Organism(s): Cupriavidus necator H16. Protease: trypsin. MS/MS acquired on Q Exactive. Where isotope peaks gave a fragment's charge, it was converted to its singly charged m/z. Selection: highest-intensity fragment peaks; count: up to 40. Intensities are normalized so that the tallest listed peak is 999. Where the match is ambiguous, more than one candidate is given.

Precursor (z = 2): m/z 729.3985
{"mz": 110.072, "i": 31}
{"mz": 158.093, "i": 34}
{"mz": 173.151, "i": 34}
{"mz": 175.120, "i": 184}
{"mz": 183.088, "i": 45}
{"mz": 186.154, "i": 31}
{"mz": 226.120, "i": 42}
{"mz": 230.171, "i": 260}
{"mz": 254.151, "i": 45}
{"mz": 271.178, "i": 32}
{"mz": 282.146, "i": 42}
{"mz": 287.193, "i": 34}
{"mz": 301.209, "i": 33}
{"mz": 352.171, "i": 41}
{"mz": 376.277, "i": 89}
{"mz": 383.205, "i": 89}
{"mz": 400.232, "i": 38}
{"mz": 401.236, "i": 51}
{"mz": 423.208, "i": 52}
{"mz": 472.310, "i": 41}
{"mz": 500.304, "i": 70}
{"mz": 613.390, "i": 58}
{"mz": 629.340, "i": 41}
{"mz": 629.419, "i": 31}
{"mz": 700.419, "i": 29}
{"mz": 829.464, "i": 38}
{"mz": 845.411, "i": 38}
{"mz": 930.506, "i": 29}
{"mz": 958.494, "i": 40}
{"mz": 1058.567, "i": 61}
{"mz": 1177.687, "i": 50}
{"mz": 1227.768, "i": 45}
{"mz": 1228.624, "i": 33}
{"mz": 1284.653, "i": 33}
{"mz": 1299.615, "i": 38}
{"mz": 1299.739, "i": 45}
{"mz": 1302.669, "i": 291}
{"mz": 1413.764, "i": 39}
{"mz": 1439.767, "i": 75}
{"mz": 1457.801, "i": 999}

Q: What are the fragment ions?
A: 175.120 y1+ +R | 400.232 y3+ +PQ | 629.340 y5+ +TQ | 845.411 y7+ +SE | 423.208 y7++ | 958.494 y8+ +I | 287.193 b1+ +(tmt)-G | 401.236 b2+ +N | 500.304 b3+ +V | 613.390 b4+ +I | 700.419 b5+ +S | 829.464 b6+ +E | 930.506 b7+ +T | 1058.567 b8+ +Q | 158.093 y1-NH3+ | 383.205 y3-NH3+ | 472.310 a3+ | 1457.801 p+ | 230.171 tag ion

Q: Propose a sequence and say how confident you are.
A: (tmt)-GNVISETQPQR
How sure: almost certain